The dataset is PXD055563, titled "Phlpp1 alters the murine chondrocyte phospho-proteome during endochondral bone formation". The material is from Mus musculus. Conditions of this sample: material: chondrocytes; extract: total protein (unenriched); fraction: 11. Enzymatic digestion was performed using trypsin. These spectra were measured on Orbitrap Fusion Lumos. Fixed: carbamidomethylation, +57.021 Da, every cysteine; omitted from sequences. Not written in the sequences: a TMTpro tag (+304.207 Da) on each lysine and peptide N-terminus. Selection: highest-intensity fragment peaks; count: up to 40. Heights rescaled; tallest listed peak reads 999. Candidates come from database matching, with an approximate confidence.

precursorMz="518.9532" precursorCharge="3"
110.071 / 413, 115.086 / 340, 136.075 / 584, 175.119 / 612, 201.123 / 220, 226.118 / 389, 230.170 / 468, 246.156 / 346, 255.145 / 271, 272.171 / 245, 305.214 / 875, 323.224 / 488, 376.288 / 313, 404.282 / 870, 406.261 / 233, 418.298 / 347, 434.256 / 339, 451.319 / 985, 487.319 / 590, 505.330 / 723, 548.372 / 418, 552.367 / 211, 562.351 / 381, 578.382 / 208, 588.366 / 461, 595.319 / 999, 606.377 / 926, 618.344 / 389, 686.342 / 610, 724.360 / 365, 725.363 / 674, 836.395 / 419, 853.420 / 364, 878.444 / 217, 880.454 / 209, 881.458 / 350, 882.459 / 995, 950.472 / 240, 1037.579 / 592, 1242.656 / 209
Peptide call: VTTPQEGYISR
Probability: 99%
Mods: only the fixed ones
Formula: C62[13C]7H112N16[15N]2O22
Calculated mass: 1553.8374 Da
Mass error: +0.2 ppm
Intensity explained: 40%
Protein match: Protein MON2 homolog (Mon2, Q80TL7)
Location: 1593-1603
Taxon: Mus musculus
Neutral mass: 1553.838 Da
Residues the ladder does not order: P4-Q5, G7-S10
Labelled peaks:
595.319  y5+
606.377  b3+
305.214  tag ion
404.282  b1+
505.330  b2+
175.119  y1+
487.319  b2-H2O+
136.075  imm. Y
588.366  b3-H2O+
724.360  y6+
376.288  a1+
578.382  a3+